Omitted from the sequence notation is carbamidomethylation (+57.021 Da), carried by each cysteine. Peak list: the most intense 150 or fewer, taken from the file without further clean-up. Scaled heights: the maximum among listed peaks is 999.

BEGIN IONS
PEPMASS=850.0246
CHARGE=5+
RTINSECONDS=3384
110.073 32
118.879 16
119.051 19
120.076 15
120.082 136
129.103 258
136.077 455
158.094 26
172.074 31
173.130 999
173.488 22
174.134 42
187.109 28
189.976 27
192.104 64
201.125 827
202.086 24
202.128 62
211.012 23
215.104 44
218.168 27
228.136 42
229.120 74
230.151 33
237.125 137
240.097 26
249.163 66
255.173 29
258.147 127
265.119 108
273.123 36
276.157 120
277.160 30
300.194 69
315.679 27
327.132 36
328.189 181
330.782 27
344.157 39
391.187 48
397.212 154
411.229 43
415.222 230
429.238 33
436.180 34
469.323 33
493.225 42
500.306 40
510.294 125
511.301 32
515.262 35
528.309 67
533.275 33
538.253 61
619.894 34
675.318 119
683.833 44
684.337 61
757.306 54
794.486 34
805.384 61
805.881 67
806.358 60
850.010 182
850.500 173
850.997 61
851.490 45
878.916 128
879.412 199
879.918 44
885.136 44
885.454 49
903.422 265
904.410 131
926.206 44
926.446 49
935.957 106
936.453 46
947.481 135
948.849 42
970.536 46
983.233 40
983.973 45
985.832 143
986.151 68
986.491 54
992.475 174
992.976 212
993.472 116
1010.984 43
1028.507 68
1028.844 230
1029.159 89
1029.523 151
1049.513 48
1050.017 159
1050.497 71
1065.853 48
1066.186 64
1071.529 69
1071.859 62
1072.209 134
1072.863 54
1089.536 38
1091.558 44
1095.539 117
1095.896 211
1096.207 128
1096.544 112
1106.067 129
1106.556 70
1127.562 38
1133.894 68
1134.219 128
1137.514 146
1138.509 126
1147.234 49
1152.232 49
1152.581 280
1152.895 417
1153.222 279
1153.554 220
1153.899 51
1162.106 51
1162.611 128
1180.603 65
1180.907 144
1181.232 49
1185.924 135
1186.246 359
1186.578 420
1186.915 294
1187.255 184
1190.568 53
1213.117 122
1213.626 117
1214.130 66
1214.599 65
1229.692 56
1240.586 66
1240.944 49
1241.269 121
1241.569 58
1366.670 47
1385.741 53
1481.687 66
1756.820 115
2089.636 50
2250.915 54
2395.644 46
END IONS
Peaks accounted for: 276.157 y(2); 391.187 y(3); 538.253 y(4); 675.318 y(5); 806.358 y(6); 1137.514 y(9); 1366.670 y(11); 683.833 y(11)++; 1481.687 y(12); 805.384 y(13)++; 1756.820 y(14); 878.916 y(14)++; 992.475 y(16)++; 1162.106 y(19)++; 885.136 y(22)+++; 1028.507 y(26)+++; 1071.529 y(27)+++; 1152.232 y(30)+++; 1185.924 y(31)+++; 201.125 b(2); 300.194 b(3); 415.222 b(4); 528.309 b(5); 129.103 y(1)-H2O; 258.147 y(2)-H2O; 926.446 y(15)-H2O++; 983.973 y(16)-NH3++; 397.212 b(4)-H2O; 510.294 b(5)-H2O; 903.422 b(17)-NH3++; 1180.603 b(22)-NH3++; 173.130 a(2); 172.074 int. GN; 187.109 int. VD-CO; 215.104 int. VD; 228.136 int. LN; 229.120 int. DL; 230.151 int. TK; 237.125 int. YT-CO; 249.163 int. LY-CO; 265.119 int. YT; 273.123 int. TGN; 277.160 int. LY; 328.189 int. IVD; 344.157 int. TGNA; 757.306 int. PMHFDE; 110.073 imm(H); 120.082 imm(F); 136.077 imm(Y); 174.134 a(2) M+1; 202.128 b(2) M+1; 511.301 b(5)-H2O M+1; 684.337 y(11)++ M+1; 805.881 y(13)++ M+1; 879.412 y(14)++ M+1; 879.918 y(14)++ M+2; 992.976 y(16)++ M+1; 993.472 y(16)++ M+2; 1028.844 y(26)+++ M+1; 1071.859 y(27)+++ M+1; 1138.509 y(9) M+1; 1162.611 y(19)++ M+1
Candidates, best first: {"SIVDLYTGNAEEDADTKTLLLNIFQDTKSFPMHFDEK": "confident"}
Modifications: none; Molecular formula: C189H289N45O64S; Monoisotopic mass: 4245.0464 Da; Intensity explained: 50%; Precursor neutral mass: 4245.087 Da; Order not fixed by the main ion series: S1-I2, G8-A10, E12-D15, T16-T18, N22-I23, T27-K28, S29-P31, E36-K37

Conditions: Sample origin: Homo sapiens. The peptides come from proteins digested with trypsin. Note that fragmentation was by HCD.